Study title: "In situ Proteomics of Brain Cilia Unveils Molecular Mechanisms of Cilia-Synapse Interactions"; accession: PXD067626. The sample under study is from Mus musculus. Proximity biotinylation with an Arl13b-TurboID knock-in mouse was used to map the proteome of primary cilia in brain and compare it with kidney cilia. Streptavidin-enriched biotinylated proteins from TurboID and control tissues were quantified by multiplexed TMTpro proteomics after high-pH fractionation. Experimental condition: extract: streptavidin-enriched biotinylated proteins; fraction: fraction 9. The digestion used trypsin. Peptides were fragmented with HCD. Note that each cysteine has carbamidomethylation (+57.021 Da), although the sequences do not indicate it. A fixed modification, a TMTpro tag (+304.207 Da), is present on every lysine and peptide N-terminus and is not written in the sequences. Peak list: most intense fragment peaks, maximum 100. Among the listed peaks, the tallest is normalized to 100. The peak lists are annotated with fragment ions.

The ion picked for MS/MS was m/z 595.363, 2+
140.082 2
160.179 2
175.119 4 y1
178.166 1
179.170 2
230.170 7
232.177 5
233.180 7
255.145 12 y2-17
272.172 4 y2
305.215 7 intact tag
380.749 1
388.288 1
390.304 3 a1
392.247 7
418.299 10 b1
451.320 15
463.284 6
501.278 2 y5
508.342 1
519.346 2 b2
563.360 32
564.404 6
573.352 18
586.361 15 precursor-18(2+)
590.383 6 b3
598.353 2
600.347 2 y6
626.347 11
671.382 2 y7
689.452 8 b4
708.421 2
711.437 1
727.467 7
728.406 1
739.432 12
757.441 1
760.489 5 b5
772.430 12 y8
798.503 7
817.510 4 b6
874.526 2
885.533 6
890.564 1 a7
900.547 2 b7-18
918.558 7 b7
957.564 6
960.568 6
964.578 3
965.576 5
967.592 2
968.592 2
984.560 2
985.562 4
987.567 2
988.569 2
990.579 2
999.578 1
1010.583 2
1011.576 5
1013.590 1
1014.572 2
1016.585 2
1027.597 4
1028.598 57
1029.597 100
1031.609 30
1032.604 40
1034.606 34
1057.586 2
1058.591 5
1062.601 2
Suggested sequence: LTAVAGTPR, probability 99%
Modifications: only the fixed ones
Intensity explained: 18%
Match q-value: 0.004
Organism: Mus musculus
Observed mass: 1188.711 Da
Stretches of unproven order: none